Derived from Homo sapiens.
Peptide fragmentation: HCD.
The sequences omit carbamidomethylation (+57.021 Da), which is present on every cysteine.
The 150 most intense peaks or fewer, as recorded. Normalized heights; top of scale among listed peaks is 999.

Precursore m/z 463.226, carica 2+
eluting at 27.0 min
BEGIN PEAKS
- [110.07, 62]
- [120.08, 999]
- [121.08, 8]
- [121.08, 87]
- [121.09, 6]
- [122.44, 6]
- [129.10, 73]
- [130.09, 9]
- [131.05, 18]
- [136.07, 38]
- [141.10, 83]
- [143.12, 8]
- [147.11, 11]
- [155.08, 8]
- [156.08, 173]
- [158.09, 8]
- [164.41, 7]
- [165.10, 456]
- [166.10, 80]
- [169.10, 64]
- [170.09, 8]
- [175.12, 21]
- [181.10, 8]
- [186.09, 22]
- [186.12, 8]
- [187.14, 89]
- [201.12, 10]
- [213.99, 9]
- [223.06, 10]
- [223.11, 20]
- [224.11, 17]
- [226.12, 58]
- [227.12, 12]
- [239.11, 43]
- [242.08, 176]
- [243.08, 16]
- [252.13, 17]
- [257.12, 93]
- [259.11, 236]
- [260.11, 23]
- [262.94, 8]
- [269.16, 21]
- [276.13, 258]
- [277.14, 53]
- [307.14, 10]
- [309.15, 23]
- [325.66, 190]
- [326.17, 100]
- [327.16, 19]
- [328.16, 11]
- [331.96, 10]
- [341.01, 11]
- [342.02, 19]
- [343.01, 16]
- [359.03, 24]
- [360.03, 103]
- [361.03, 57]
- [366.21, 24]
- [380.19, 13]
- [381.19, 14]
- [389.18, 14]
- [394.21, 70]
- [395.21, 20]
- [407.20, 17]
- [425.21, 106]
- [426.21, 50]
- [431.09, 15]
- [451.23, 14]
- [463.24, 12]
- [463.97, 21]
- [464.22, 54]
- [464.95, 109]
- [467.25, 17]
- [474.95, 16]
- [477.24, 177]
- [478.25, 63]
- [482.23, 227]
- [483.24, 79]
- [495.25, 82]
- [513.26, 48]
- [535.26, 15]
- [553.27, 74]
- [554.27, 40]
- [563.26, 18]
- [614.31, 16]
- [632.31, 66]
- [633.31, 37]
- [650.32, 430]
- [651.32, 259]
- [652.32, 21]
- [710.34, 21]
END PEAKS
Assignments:
110.07: immonium H
120.08: immonium F
121.08: immonium F isotope
141.10: int. PA-CO
155.08: int. GP
156.08: y1
169.10: int. PA
226.12: int. QP
227.12: int. QP isotope
239.11: y2-H2O
257.12: y2
259.11: b2-NH3
260.11: b2-NH3 isotope
276.13: b2
277.14: b2 isotope
325.66: y7++
326.17: y7++ isotope
327.16: int. GPAT
328.16: y3
394.21: int. PAGPA
395.21: int. PAGPA isotope
407.20: y4-H2O
425.21: y4
426.21: b4-H2O
482.23: y5
483.24: y5 isotope
495.25: int. PAGPAT
535.26: y6-H2O
553.27: y6
554.27: y6 isotope
632.31: y7-H2O
650.32: y7
651.32: y7 isotope
652.32: y7 2nd isotope
Top candidate: FQPAGPATH
Chance of being right: 99%
PTMs: none; Intensity explained: 66%; Cleavages seen: 7 of 8; Organism: Homo sapiens; Precursor neutral mass: 924.437 Da; Stretches of unproven order: F1-Q2